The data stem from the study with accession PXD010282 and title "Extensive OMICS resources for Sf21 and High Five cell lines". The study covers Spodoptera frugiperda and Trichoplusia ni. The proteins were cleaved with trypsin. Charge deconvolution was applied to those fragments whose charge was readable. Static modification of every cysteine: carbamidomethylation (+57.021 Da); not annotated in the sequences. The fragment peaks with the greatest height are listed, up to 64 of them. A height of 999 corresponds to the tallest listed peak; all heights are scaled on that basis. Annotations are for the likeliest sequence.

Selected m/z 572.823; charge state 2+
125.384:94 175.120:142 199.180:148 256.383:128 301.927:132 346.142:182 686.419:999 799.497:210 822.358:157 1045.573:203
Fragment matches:
y1 175.120
y6 686.419
y7 799.497
y9 1045.573
b3 346.142
Peptide matches:
1) VDMLLGELVR, highly likely
Elemental formula: C50H89N13O15S; Theoretical neutral mass: 1143.6322 Da; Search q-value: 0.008; From protein: Mediator of RNA polymerase II transcription subunit 6 (LOC113504853, A0A7E5WQW2); Organism: Trichoplusia ni; Order not fixed by the main ion series: D2-M3, L5-V9